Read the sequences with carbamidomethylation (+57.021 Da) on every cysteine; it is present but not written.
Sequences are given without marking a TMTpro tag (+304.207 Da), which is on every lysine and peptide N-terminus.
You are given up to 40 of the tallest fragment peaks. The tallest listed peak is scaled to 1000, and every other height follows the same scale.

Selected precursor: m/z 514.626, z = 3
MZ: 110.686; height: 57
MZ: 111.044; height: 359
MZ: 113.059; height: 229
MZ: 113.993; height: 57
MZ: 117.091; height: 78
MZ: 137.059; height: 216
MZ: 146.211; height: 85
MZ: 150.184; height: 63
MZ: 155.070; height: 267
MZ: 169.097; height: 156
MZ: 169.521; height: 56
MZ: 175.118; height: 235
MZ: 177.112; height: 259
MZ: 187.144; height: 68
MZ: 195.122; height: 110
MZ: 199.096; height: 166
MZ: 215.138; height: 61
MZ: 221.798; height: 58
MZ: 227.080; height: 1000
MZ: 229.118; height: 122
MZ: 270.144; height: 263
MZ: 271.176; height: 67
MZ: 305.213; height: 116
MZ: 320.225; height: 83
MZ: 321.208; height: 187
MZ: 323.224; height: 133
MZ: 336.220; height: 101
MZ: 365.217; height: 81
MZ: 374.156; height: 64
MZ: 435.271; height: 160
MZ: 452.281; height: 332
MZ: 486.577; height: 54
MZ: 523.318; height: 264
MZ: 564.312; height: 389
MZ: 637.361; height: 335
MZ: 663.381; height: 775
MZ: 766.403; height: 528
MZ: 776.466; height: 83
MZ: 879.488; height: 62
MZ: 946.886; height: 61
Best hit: FANELVEFIR [0.99]
Modified residues: only the fixed ones
Calculated monoisotopic mass: 1540.8574 Da
Share of listed intensity explained: 44%
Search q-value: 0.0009
Observed mass: 1540.856 Da
Order not shown by the fragments: F8-I9
Assignments:
MZ: 110.686; height: 57; assignment: n/a
MZ: 111.044; height: 359; assignment: n/a
MZ: 113.059; height: 229; assignment: n/a
MZ: 113.993; height: 57; assignment: n/a
MZ: 117.091; height: 78; assignment: n/a
MZ: 137.059; height: 216; assignment: n/a
MZ: 146.211; height: 85; assignment: n/a
MZ: 150.184; height: 63; assignment: n/a
MZ: 155.070; height: 267; assignment: n/a
MZ: 169.097; height: 156; assignment: n/a
MZ: 169.521; height: 56; assignment: n/a
MZ: 175.118; height: 235; assignment: y1
MZ: 177.112; height: 259; assignment: n/a
MZ: 187.144; height: 68; assignment: n/a
MZ: 195.122; height: 110; assignment: n/a
MZ: 199.096; height: 166; assignment: n/a
MZ: 215.138; height: 61; assignment: n/a
MZ: 221.798; height: 58; assignment: n/a
MZ: 227.080; height: 1000; assignment: n/a
MZ: 229.118; height: 122; assignment: int(VE)
MZ: 270.144; height: 263; assignment: n/a
MZ: 271.176; height: 67; assignment: y2-NH3
MZ: 305.213; height: 116; assignment: intact tag
MZ: 320.225; height: 83; assignment: n/a
MZ: 321.208; height: 187; assignment: n/a
MZ: 323.224; height: 133; assignment: n/a
MZ: 336.220; height: 101; assignment: n/a
MZ: 365.217; height: 81; assignment: n/a
MZ: 374.156; height: 64; assignment: n/a
MZ: 435.271; height: 160; assignment: y3
MZ: 452.281; height: 332; assignment: b1
MZ: 486.577; height: 54; assignment: n/a
MZ: 523.318; height: 264; assignment: b2
MZ: 564.312; height: 389; assignment: y4
MZ: 637.361; height: 335; assignment: b3
MZ: 663.381; height: 775; assignment: y5
MZ: 766.403; height: 528; assignment: b4
MZ: 776.466; height: 83; assignment: y6
MZ: 879.488; height: 62; assignment: b5
MZ: 946.886; height: 61; assignment: n/a

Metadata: Proteolytic enzyme: trypsin. The mass spectrometer used for acquisition was Orbitrap Exploris 480. Charge deconvolution was applied to those fragments whose charge was readable.